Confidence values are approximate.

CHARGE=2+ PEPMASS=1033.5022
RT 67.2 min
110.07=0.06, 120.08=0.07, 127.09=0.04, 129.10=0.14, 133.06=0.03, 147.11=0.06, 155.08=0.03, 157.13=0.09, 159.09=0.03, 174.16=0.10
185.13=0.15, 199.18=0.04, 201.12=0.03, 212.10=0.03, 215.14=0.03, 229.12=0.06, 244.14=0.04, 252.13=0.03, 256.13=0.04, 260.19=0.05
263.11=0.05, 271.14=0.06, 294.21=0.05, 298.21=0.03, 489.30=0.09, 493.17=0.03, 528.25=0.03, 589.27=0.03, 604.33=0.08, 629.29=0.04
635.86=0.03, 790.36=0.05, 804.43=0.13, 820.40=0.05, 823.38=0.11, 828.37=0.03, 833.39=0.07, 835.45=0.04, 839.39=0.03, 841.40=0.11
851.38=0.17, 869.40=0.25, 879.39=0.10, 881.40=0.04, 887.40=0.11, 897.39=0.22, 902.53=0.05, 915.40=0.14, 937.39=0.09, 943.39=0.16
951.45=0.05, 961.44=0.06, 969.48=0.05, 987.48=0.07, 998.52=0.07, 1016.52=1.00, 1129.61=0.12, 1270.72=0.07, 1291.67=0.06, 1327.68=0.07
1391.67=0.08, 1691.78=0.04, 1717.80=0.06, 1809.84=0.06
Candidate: ALLDDFDM[+15.9949]IPDSLDTQIK
P(correct): 99%
Mods: oxidation on M8
Formula: C90H144N20O33S
Theoretical neutral mass: 2064.9925 Da
Matched intensity: 43%
Order not shown by the fragments: A1-L2, D4-F6, P10-D11, S12-L13, T15-Q16
Peak annotations: 1016.52 y9+, 185.13 b2+, 129.10 y1-H2O+, 804.43 y7+, 1129.61 y10+, 937.39 b8+, 489.30 y4+, 157.13 a2+, 1391.67 y12+, 604.33 y5+, 120.08 imm(F), 998.52 y9-H2O+, 1327.68 y12-CH4SO+, 147.11 y1+, 790.36 b7+, 260.19 y2+, 298.21 b3+

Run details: The digesting enzyme was trypsin.